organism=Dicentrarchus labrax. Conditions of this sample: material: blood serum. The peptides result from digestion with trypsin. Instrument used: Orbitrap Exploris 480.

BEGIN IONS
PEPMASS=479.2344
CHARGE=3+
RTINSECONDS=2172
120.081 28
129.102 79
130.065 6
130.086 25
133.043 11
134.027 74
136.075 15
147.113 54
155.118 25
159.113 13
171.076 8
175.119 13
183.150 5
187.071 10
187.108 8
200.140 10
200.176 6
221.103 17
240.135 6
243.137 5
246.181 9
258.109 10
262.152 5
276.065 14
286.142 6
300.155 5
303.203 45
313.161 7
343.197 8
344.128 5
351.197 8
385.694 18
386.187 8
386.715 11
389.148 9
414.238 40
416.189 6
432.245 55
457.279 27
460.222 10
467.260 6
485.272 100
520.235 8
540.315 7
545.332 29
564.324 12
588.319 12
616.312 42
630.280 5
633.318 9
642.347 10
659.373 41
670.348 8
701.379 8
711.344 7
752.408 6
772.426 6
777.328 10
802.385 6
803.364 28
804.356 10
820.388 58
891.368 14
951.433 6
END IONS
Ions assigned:
485.27	b5+
129.10	y1-H2O+
820.39	y7+
432.25	y4+
147.11	y1+
303.20	y3+
616.31	b6+
414.24	b4+
545.33	y5+
803.36	y7-NH3+
457.28	a5+
130.09	y1-NH3+
276.07	int(C[+57.0215]N[+0.9840])
891.37	b8+
588.32	a6+
133.04	imm(C(cam))
642.35	y6-H2O+
258.11	int(DAA)
187.07	int(DA)
246.18	y2+
389.15	int(C[+57.0215]N[+0.9840]I)
343.20	b3+
951.43	y8+
802.39	y7-H2O+
200.18	a2+
467.26	b5-H2O+
286.14	int(VDA)
243.14	b5++
300.16	int(IEG)
Peptide call: KVDAAMC[+57.0215]N[+0.9840]IEGVK
Probability: 0.99
Mods: carbamidomethylation on C7 and deamidation on N8; Chemical formula: C59H102N16O21S2; Theoretical neutral mass: 1434.6847 Da; Mass error: -2.3 ppm; Explained intensity: 62%; Bonds covered: 9 of 12; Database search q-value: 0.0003; Order taken from the database: K1-D3, C7-N8